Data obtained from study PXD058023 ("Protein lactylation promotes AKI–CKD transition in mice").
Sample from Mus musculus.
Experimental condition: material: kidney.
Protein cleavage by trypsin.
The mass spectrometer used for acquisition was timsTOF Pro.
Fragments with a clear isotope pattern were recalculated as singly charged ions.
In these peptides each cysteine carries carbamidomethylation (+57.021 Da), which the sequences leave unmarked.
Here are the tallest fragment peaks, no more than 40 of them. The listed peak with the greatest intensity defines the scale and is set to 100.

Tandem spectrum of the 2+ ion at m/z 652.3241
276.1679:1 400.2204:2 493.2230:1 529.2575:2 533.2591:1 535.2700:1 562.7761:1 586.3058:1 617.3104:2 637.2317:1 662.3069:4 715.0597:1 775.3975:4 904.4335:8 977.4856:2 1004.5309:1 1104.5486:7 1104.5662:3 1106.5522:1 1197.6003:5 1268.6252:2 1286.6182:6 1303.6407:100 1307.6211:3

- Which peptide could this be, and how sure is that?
  AQK(+72.02)ELEEQTR
Estimated probability: 90%
Runners-up: nothing close

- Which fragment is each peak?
  276.17 y2, 400.22 b3, 529.26 b4, 533.26 y4, 662.31 y5, 775.40 y6, 904.43 y7, 1104.55 y8, 1303.64 precursor

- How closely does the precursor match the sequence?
  The mass error is -6.1 ppm, as the calculated m/z is 652.3281.

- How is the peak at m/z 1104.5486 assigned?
  The identity of the m/z 1104.5486 peak is y8: the last 8 residues (KELEEQTR), charge 1+.

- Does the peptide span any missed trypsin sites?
  No missed sites.

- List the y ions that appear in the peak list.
  y2, y4, y5, y6, y7 and y8.